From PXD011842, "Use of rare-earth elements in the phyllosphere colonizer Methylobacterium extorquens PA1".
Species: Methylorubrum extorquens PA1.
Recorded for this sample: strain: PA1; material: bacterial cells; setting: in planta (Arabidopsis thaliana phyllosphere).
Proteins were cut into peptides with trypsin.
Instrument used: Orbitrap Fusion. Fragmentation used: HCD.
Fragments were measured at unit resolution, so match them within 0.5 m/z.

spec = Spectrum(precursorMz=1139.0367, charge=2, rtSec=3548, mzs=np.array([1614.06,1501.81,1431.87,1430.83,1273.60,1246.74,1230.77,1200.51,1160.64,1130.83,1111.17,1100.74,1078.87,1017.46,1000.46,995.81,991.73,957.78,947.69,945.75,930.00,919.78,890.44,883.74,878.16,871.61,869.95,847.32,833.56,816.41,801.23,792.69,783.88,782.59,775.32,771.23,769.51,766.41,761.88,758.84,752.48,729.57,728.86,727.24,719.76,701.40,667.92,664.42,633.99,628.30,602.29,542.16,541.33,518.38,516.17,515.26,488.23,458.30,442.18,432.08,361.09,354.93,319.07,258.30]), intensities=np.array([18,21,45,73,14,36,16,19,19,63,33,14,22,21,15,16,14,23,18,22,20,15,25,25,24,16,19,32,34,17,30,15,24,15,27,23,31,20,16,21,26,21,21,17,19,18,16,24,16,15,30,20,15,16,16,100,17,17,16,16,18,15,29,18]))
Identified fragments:
y3 319.07
y5 515.26
y6 628.30
y7 729.57
y8 816.41
y9 945.75
y12 1246.74
y14 1430.83
y15 1501.81
b9 847.32
y5 13C 516.17
y14 13C 1431.87
Candidates:
  SESSADAQAPSPGFESTLPVSGR (prob. 0.90)
Molecular formula: C95H149N27O38
Monoisotopic mass: 2276.0557 Da
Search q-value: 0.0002